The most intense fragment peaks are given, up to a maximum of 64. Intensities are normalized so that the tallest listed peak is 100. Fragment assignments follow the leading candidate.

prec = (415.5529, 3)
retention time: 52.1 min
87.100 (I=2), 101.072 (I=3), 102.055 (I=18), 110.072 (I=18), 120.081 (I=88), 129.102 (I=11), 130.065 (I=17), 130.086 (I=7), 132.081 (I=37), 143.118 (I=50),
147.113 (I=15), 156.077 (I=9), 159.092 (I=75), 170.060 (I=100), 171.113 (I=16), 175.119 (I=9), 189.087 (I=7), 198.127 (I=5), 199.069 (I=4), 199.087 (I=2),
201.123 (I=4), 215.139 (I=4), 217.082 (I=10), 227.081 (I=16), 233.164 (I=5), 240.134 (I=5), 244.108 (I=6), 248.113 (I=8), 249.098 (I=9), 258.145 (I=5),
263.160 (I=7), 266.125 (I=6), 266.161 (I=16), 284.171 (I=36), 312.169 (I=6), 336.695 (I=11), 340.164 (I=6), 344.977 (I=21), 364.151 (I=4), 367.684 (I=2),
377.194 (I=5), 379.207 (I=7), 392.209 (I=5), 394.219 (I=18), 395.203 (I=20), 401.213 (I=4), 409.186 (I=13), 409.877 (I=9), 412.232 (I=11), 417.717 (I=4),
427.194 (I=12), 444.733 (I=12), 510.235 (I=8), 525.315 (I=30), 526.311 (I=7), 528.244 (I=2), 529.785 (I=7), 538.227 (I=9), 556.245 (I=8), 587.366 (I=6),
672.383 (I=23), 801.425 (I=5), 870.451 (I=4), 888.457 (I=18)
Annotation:
101.07  Imm-Q
102.06  Imm-E
110.07  Imm-H
120.08  Imm-F
129.10  y1-H2O
130.09  y1-NH3
143.12  int GL-CO
147.11  y1
159.09  Imm-W
171.11  int GL
189.09  int SE-CO
199.07  int SE-H2O
201.12  int LS
217.08  int SE
240.13  int GLS-H2O
244.11  b2
258.15  int GLS
263.16  y4++
266.13  int QH
266.16  y2-H2O
284.17  y2
336.70  y5++
364.15  int SEF
379.21  int LQH
392.21  y6-H2O++
394.22  y3-H2O
395.20  y3-NH3
401.21  y6++
409.88  prec-NH3+++
412.23  y3
444.73  y7++
525.32  y4
529.79  y9++
672.38  y5
801.43  y6
870.45  y7-H2O
888.46  y7
Peptide matches:
#1 WGLSEFLQHK, probability 99%
Chemical formula: C59H85N15O15; Theoretical neutral mass: 1243.6350 Da; Precursor mass error: +1.5 ppm; Intensity explained: 64%; Bonds covered: 9 of 9; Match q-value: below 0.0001; Precursor neutral mass: 1243.637 Da

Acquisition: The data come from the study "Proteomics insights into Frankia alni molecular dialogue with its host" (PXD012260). Sample organism: Frankia alni ACN14a. Sample conditions: strain: ACN14a. Digestion: trypsin. Measurements were performed with Q Exactive as the instrument.